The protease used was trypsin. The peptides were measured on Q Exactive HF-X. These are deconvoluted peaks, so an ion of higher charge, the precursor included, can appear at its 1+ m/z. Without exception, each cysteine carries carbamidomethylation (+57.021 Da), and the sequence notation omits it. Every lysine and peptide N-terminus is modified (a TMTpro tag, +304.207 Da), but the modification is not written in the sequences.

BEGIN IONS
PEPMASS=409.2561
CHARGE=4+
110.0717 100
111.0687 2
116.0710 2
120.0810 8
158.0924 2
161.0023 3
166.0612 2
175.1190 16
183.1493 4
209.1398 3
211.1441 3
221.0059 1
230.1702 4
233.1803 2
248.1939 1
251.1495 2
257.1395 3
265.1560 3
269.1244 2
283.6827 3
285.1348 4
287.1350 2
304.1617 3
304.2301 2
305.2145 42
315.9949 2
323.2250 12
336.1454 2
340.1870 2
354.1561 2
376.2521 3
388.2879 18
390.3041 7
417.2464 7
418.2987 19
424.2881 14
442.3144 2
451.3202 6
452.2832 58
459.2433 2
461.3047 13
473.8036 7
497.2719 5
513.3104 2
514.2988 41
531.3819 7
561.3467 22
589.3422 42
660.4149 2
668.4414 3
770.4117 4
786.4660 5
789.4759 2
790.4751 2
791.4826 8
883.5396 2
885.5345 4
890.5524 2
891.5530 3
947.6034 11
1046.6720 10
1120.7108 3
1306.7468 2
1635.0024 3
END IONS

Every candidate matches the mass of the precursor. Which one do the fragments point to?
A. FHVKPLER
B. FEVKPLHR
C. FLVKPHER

Answer: A

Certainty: 0.99
Annotation:
175.1190	y1
304.1617	y2
417.2464	y3
514.2988	y4
473.8036	y5++
452.2832	b1
589.3422	b2
1120.7108	b4
158.0924	y1-NH3
287.1350	y2-NH3
497.2719	y4-NH3
424.2881	a1
561.3467	a2
660.4149	a3
183.1493	internal-PL-CO
211.1441	internal-PL
340.1870	internal-PLE
110.0717	imm(H)
120.0810	imm(F)
305.2145	intact tag